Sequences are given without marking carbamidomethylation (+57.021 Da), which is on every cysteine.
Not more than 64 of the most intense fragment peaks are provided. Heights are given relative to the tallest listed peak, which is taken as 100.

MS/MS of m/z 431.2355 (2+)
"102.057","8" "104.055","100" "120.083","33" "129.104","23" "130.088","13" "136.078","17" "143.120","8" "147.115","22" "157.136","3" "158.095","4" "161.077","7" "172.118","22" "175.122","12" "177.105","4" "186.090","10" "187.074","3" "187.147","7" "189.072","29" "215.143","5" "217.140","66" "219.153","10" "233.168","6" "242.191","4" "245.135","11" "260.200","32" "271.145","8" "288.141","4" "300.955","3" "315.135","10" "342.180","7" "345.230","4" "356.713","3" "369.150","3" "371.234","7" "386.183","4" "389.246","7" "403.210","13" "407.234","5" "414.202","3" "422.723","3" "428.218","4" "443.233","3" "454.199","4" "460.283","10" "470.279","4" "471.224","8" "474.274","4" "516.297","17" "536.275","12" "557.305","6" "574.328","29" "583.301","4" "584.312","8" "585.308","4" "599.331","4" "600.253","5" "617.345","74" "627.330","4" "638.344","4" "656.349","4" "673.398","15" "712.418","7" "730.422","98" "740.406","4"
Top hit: MGVNAELK (confidence 99%)
Chemical formula: C36H64N10O12S; Theoretical neutral mass: 860.4426 Da; Error: +16.1 ppm; Intensity explained: 53%; Protein match: lipoate--protein ligase (lplJ, A0A1D2LUD1); Position in protein: 113-120; Species: Brochothrix thermosphacta; Measured neutral mass: 860.456 Da
Assigned peaks:
mz,ion
102.057,Imm-E
104.055,Imm-M
129.104,y1-18
130.088,y1-17
147.115,y1
158.095,internal NA-28
161.077,a2
186.090,internal NA
189.072,b2
242.191,y2-18
260.200,y2
271.145,internal GVN
288.141,b3
315.135,internal NAE
342.180,internal GVNA
371.234,y3-18
389.246,y3
414.202,internal VNAE
422.723,prec-17(2+)
428.218,internal NAEL
460.283,y4
557.305,y5-17
574.328,y5
673.398,y6
730.422,y7

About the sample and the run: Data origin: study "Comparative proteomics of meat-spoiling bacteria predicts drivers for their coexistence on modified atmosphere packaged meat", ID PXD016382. Conditions of this sample: material: bacterial cells; medium: meat simulation medium; time: exponential growth phase. Digestion enzyme: trypsin. Fragment spectra were generated by HCD and measured on Q Exactive HF-X.